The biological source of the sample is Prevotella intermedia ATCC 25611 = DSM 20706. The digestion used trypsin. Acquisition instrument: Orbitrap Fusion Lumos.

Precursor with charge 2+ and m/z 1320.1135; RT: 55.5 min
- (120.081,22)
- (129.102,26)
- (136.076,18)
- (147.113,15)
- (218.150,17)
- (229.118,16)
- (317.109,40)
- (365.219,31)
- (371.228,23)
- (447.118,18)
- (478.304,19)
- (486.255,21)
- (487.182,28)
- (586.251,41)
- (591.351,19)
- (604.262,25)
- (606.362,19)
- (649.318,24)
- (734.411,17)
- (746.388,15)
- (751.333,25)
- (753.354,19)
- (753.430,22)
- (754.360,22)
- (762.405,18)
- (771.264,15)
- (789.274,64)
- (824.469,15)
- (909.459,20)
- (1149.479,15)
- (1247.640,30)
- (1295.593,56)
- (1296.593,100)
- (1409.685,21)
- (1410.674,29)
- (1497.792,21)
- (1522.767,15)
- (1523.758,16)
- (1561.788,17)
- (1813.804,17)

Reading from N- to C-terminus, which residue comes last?
K (lysine).

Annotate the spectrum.
* 147.113 = y1+
* 218.150 = y2+
* 365.219 = y3+
* 478.304 = y4+
* 606.362 = y5+
* 753.430 = y6+
* 824.469 = y7+
* 371.228 = b3+
* 486.255 = b4+
* 649.318 = b5+
* 762.405 = b6+
* 129.102 = y1-H2O+
* 734.411 = a6+
* 120.081 = immonium F
* 136.076 = immonium Y

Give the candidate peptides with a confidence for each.
KEIDYIFDM(ox)DDDDLAAFQLFAK
Confidence in the match: 0.99
Also possible: none close